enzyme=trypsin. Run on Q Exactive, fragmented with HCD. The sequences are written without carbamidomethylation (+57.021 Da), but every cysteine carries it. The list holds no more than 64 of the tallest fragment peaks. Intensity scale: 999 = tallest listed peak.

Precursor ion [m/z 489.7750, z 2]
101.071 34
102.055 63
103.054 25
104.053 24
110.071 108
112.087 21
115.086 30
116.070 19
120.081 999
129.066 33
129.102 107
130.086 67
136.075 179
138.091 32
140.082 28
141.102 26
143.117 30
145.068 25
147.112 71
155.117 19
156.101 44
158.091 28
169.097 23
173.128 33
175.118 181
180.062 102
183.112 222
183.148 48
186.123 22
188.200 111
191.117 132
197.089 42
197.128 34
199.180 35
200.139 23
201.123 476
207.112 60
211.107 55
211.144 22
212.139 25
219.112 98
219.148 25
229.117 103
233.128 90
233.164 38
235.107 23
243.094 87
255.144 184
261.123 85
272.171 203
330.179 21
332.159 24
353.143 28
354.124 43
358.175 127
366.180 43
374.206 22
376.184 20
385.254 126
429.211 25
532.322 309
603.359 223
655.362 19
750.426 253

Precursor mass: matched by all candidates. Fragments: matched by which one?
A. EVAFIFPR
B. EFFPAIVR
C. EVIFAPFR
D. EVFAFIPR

Candidate D. Matching the b and y ions to the spectrum gives 5 for A, 1 for B, 3 for C and 8 for D.

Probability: 0.99
Fragment ions:
mz,ion
175.118,y_1
272.171,y_2
385.254,y_3
532.322,y_4
603.359,y_5
750.426,y_6
229.117,b_2
376.184,b_3
158.091,y_1-NH3
255.144,y_2-NH3
211.107,b_2-H2O
358.175,b_3-H2O
429.211,b_4-H2O
102.055,a_1
201.123,a_2
183.148,internal IP-CO
191.117,internal FA-CO
211.144,internal IP
219.112,internal FA
366.180,internal FAF
112.087,immonium R-NH3
120.081,immonium F